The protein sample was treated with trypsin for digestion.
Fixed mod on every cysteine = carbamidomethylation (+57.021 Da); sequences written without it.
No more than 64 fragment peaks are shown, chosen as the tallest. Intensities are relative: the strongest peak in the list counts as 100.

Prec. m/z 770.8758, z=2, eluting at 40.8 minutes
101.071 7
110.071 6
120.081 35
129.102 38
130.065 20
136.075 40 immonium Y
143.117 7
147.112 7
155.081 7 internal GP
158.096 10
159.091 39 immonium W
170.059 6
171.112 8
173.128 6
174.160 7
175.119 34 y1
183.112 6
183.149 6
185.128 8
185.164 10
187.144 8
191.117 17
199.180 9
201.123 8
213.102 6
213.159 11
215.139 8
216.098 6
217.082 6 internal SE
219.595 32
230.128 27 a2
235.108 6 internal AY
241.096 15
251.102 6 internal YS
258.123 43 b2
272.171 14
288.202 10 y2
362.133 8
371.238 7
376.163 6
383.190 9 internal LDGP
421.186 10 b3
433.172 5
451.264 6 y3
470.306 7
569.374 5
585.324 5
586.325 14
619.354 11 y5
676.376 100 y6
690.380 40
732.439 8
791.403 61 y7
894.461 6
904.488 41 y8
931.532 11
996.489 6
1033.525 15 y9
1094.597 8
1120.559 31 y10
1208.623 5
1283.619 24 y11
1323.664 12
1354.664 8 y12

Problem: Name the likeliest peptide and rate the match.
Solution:
- WAYSELDGPAYIR (99%)

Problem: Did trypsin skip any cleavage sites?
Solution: Zero missed sites.

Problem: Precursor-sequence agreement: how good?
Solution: We calculate m/z 770.8752, so the error is +0.8 ppm.

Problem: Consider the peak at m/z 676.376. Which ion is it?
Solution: Ion y6 is the peak at m/z 676.376: the last 6 residues (GPAYIR), charge 1+.

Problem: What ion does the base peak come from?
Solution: The peak at m/z 676.376 is the ion y6, which here means the last 6 residues (GPAYIR), charge 1+.